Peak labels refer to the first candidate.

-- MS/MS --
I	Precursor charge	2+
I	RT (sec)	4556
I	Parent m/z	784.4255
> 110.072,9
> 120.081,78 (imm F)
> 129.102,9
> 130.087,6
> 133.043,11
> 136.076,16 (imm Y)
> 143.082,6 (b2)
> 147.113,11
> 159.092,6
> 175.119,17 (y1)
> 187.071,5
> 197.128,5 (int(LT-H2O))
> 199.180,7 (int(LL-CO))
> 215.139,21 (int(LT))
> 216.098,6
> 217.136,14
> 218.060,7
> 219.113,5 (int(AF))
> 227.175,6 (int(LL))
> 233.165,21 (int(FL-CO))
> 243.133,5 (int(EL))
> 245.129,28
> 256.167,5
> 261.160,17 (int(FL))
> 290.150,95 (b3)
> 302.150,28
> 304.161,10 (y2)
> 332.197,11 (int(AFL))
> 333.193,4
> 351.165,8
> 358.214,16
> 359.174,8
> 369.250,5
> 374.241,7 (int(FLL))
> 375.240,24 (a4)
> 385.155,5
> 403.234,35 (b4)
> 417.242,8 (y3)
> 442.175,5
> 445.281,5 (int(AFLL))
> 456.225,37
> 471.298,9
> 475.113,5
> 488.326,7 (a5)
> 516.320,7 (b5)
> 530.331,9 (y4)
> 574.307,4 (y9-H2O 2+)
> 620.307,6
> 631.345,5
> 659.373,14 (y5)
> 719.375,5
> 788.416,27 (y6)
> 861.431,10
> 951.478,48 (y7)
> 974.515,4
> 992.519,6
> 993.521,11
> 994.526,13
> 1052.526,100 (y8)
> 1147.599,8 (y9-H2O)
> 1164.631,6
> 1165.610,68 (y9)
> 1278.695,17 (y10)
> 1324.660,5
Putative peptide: AAFLLTYEELLER
Conf.: very strong
Modifications: none
Explained intensity: 69%
Bonds covered: 11 of 12
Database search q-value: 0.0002
Protein: Inter-alpha-trypsin inhibitor heavy chain H4-like (PSYICH_LOCUS13579, A0A9P0D302)
Residues: 152-164

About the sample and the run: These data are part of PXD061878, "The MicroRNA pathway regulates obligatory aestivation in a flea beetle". The sample material stems from Psylliodes chrysocephalus. Experimental condition: material: whole body, adult females (pool of 4). Proteins were cut into peptides with trypsin. MS instrument: Q Exactive | fragmentation: HCD.